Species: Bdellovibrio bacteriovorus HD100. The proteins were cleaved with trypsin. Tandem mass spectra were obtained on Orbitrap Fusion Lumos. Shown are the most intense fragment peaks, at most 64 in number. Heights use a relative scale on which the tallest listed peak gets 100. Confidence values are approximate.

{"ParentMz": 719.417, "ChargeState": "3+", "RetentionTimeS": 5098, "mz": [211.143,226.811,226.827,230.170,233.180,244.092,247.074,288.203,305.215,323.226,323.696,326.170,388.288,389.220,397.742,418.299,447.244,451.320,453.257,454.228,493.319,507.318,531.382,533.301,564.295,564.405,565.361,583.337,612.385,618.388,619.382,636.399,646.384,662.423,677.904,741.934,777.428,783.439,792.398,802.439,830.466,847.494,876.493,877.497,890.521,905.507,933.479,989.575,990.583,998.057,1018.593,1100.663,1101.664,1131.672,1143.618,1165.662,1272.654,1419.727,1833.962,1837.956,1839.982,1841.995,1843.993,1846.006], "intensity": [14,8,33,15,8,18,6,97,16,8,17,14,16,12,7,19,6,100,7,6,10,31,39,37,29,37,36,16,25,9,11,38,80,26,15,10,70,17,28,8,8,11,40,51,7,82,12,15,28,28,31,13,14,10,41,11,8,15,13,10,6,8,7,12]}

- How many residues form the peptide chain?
  13 residues in total.

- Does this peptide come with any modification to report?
  Yes. To report: a TMTpro tag on the N-terminus and a TMTpro tag on K1.

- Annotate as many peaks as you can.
  288.203 y2 | 305.215 intact tag | 507.318 b3++ | 612.385 b5++ | 677.904 b6++ | 741.934 b7++ | 802.439 y7 | 933.479 y8 | 1143.618 y10 | 1272.654 y11 | 1419.727 y12

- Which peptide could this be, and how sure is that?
  (+304.21)-K(+304.21)FEPLMQTLGDLR, probability 99%

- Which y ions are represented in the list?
  y2, y7, y8, y10, y11 and y12.

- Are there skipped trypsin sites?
  It contains 1, located after K1.

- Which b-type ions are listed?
  b3, b5, b6 and b7.